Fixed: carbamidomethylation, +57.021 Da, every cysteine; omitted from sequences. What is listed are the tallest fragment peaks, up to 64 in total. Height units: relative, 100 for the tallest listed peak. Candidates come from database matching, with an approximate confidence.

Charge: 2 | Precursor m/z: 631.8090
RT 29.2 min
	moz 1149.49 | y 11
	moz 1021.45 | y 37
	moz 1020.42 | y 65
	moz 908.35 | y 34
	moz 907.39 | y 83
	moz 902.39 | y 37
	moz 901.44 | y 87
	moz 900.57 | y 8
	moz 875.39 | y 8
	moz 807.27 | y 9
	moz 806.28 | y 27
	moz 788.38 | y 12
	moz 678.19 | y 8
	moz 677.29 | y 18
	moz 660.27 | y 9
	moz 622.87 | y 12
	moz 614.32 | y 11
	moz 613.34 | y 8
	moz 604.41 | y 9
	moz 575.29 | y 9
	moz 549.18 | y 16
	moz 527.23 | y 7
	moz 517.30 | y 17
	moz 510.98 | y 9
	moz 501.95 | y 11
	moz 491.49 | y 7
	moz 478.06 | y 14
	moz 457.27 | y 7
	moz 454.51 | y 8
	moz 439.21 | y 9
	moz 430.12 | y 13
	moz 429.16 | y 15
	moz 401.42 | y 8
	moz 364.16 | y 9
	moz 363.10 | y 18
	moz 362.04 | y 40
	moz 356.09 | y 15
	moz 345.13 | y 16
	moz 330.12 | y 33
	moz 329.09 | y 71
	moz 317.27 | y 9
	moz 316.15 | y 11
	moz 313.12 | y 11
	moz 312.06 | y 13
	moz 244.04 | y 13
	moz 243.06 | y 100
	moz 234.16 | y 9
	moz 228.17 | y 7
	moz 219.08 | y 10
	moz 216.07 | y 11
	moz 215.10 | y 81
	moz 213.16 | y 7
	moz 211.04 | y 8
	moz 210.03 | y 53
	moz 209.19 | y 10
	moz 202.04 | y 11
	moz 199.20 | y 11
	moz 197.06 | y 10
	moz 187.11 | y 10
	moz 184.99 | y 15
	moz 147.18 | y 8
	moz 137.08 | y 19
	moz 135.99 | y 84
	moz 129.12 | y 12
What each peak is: {"y1-H2O": 129.12, "y1": 147.18, "a2": 215.10, "y2": 234.16, "b2": 243.06, "y3-H2O": 345.13, "b3": 356.09, "y3": 363.10, "a4": 429.16, "b4-H2O": 439.21, "b4": 457.27, "y4": 478.06, "y9++": 510.98, "y5": 549.18, "y10++": 575.29, "parent-H2O++": 622.87, "y6": 677.29, "y6 isotope": 678.19, "y7": 806.28, "y7 isotope": 807.27, "y8": 907.39, "y8 isotope": 908.35, "y9": 1020.42, "y9 isotope": 1021.45, "y10": 1149.49}
Ranked matches: {"LEITEQADESK": "99%"}
Modified residues: none
Chemical formula: C52H87N13O23
Precursor error: -0.3 ppm
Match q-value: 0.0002
Protein match: TATA-binding protein-associated factor MOT1 (MOT1, P32333)
Taxon: Saccharomyces cerevisiae
Measured neutral mass: 1261.603 Da

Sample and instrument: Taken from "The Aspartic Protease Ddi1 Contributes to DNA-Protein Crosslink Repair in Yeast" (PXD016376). The sample is from Saccharomyces cerevisiae. The sample: material: chromatin fraction. Digested with trypsin. Setup: Orbitrap Fusion, HCD. Expect fragment mass errors of up to 0.5 m/z.